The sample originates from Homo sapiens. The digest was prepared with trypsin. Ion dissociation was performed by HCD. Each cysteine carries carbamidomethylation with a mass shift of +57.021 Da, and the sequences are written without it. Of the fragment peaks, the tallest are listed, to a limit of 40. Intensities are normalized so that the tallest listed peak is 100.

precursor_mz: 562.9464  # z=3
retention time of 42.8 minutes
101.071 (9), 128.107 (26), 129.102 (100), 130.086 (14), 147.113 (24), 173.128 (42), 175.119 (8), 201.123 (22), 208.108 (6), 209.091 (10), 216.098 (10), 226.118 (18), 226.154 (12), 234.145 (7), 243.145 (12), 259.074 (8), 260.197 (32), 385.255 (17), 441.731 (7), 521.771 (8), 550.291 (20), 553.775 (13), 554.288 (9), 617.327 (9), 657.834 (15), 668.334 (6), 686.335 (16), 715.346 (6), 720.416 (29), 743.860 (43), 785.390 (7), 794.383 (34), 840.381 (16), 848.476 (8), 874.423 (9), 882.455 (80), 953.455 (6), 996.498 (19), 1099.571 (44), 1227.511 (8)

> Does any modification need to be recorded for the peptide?
Negative.

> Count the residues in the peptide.
16 residues long.

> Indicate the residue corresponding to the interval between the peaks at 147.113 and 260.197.
The spacing comes out at 113.084. That corresponds to leucine or isoleucine (L/I), residue mass 113.084.

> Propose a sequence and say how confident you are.
VTGDSQPKEQGQGDLK
Estimated confidence: 0.99

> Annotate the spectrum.
y_1 = 147.113, y_2 = 260.197, y_6 = 617.327, y_8 = 874.423, y_10 = 1099.571, y_10 2+ = 550.291, y_12 2+ = 657.834, y_13 2+ = 715.346, y_14 2+ = 743.860, y_15 2+ = 794.383, b_2 = 201.123, y_1-H2O = 129.102, y_1-NH3 = 130.086, a_2 = 173.128, internal SQ = 216.098, internal QP = 226.118, internal PK = 226.154, internal PKEQGQ = 668.334, Imm-Q = 101.071

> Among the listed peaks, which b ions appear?
b2.

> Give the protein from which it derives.
Signal recognition particle subunit SRP72 (SRP72, O76094), residues 537 to 552.